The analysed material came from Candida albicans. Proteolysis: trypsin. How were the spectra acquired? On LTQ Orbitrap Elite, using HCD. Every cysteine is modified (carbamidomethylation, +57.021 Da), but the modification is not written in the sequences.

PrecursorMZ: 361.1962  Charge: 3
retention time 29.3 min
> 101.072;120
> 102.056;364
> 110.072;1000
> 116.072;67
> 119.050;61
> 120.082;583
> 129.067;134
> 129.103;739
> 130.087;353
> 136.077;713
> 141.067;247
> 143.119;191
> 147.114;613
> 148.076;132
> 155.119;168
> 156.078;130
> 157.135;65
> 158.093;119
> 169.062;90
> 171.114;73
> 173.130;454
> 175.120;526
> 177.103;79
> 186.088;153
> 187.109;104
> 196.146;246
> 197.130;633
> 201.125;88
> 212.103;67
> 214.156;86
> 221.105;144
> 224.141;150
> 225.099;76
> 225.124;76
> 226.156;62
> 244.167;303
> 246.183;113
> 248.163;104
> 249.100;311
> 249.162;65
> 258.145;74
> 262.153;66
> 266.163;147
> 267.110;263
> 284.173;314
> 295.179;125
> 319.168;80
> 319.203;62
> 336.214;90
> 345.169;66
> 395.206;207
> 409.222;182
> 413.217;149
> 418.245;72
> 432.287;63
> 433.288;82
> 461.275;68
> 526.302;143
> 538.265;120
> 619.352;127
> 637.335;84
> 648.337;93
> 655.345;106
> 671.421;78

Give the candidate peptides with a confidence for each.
{"QLANELEHK": "99%"}

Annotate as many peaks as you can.
110.072 is imm(H) | 129.103 is y1-H2O | 147.114 is y1 | 102.056 is imm(E) | 130.087 is y1-NH3 | 284.173 is y2 | 395.206 is y3-H2O | 409.222 is b4-H2O | 224.141 is b2-H2O | 413.217 is y3 | 266.163 is y2-H2O | 526.302 is y4 | 295.179 is b3-H2O | 101.072 is a1 | 538.265 is b5-H2O | 655.345 is y5 | 214.156 is a2 | 637.335 is y5-H2O | 319.168 is y5-H2O++ | 225.124 is b2-NH3